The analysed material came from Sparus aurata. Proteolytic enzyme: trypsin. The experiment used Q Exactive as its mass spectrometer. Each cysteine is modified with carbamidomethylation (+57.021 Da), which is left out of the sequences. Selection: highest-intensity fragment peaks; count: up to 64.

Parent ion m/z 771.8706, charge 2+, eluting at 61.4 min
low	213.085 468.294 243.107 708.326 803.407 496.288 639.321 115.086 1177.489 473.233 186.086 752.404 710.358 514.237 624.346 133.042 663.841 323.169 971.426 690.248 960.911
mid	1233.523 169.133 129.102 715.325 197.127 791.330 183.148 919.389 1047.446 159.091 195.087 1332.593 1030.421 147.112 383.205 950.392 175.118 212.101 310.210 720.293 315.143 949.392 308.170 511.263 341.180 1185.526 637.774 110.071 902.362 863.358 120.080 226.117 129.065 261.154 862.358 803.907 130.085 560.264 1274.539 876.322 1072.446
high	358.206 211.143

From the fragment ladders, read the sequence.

Given a precursor m/z of 771.8706 and a charge of 2+, the neutral mass equals 1541.727 Da.

y ladder, read from the C-terminal end, beginning with water plus a proton (19.018):
y1 147.112: +128.094 = K
y2 261.154: +114.042 = N
y3 358.206: +97.052 = P
y4 473.233: +115.027 = D
y5 560.264: +87.031 = S
y6 720.293: +160.029 = C(+57.02)
y7 791.330: +71.037 = A
y8 919.389: +128.059 = Q
y9 1047.446: +128.057 = Q
y10 1233.523: +186.077 = W
y11 1332.593: +99.070 = V
Delta mass, final y ion to intact peptide (MH+): 210.14 = possibly L/I + P

b series from the N-terminal end, starting value H+ (1.007):
b2 211.143: +210.136 = possibly L/I + P
b3 310.210: +99.067 = V
b4 496.288: +186.078 = W
b5 624.346: +128.058 = Q
b6 752.404: +128.058 = Q
b(n) 1185.526: +433.122 = a gap, not read here
From the last b ion to the whole peptide (MH+ - H2O): 339.20 = a gap, not read here

Putting the steps together: [210.136]VWQQACSDPNK. This is not a full sequence.

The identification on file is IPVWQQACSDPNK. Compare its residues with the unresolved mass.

210.136 Da is IP, whose residues add up to 210.137.
The peptide's calculated mass is 1541.730 Da.

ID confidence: 0.99
Labelled peaks: 147.112 = y(1), 261.154 = y(2), 358.206 = y(3), 473.233 = y(4), 560.264 = y(5), 720.293 = y(6), 791.330 = y(7), 919.389 = y(8), 1047.446 = y(9), 1233.523 = y(10), 1332.593 = y(11), 715.325 = y(12)^2, 211.143 = b(2), 310.210 = b(3), 496.288 = b(4), 624.346 = b(5), 752.404 = b(6), 1185.526 = b(10), 129.102 = y(1)-H2O, 130.085 = y(1)-NH3, 341.180 = y(3)-NH3, 902.362 = y(8)-NH3, 1030.421 = y(9)-NH3, 183.148 = a(2), 468.294 = a(4), 169.133 = int PV-CO, 197.127 = int PV, 212.101 = int PN, 213.085 = int DP, 315.143 = int WQ, 383.205 = int PVW, 511.263 = int PVWQ, 514.237 = int WQQA, 639.321 = int PVWQQ, 710.358 = int PVWQQA, 133.042 = imm. C(cam), 159.091 = imm. W